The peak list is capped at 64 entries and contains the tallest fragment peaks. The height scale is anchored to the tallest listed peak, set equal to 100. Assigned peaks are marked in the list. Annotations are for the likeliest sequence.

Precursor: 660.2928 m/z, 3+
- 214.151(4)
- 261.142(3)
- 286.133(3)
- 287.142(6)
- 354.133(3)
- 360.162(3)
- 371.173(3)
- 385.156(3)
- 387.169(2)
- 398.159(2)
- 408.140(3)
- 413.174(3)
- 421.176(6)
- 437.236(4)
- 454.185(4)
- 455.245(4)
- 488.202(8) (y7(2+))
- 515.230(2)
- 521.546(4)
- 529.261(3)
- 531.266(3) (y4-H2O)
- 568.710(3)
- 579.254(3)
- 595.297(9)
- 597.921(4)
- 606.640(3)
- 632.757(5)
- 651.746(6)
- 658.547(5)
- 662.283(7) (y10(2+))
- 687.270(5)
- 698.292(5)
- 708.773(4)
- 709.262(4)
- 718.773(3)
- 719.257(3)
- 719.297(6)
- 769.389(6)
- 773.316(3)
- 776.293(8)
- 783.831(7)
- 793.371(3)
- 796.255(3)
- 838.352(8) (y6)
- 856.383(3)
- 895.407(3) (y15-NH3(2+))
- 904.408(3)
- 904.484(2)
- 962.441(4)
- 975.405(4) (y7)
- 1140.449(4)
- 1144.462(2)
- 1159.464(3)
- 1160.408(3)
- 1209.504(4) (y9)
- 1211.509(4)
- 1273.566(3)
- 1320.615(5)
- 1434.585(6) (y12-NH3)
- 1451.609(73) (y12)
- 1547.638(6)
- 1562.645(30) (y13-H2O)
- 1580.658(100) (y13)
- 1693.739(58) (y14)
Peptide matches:
1. GDLLEGANAYHC[Carbamidomethyl]EKC[Carbamidomethyl]NK (0.90)
Mods: carbamidomethylation on C12 and carbamidomethylation on C15; Monoisotopic mass: 1977.8673 Da; Mass error: -5.4 ppm; Share of listed intensity explained: 60%; Organism: Mus musculus; Measured neutral mass: 1977.857 Da; Stretches of unproven order: G1-L3, G6-A7, A9-Y10, C12-K17

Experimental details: Sampled organism(s): Mus musculus. Conditions of this sample: material: sperm from caudal epididymis; time: 8 weeks old; multiplexed genotypes: Tmem232 knockout and wild type. The digestion used trypsin. The mass spectrometer was timsTOF Pro. Where isotope peaks gave a fragment's charge, it was converted to its singly charged m/z.